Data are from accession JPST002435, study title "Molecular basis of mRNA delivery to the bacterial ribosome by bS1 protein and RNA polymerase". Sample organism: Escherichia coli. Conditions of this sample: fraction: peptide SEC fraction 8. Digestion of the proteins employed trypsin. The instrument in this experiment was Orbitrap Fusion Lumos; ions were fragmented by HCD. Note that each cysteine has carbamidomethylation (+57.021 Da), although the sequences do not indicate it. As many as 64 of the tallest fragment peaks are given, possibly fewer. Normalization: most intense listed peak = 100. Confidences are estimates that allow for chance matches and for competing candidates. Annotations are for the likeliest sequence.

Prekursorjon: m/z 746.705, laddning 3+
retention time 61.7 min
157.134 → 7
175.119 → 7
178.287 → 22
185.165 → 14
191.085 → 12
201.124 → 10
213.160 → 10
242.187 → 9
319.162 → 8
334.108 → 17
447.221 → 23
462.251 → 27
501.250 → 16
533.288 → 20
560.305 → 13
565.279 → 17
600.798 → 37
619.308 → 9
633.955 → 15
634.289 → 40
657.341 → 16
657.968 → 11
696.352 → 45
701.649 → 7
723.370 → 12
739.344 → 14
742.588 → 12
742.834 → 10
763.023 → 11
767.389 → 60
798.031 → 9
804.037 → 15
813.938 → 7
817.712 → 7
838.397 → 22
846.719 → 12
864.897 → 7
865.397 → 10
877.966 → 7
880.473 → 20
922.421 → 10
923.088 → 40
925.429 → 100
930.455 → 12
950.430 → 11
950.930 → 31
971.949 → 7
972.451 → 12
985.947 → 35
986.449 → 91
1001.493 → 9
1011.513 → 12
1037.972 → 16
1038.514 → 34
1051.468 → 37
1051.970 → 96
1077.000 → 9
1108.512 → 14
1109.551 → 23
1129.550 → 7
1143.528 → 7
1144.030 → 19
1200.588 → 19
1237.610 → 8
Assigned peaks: 319.162 [y3+]; 447.221 [y5+]; 560.305 [y6+]; 723.370 [y7+]; 838.397 [y8+]; 925.429 [y9+]; 1038.514 [y10+]; 1109.551 [y11+]; 1237.610 [y12+]; 619.308 [y12++]; 213.160 [b2+]; 930.455 [b10+]; 1001.493 [b11+]; 1129.550 [b12+]; 1200.588 [b13+]; 185.165 [a2+]; 242.187 [a3+]
Candidate: VIGTATSENGAQAISDYLGAN(+0.98)GK [0.95]
Calculated monoisotopic mass: 2237.0812 Da
Bonds covered: 11 of 22
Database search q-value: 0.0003
Organism: Escherichia coli
Precursor neutral mass: 2237.093 Da
Order taken from the database: V1-I2, G3-G10, G19-A20, N21-K23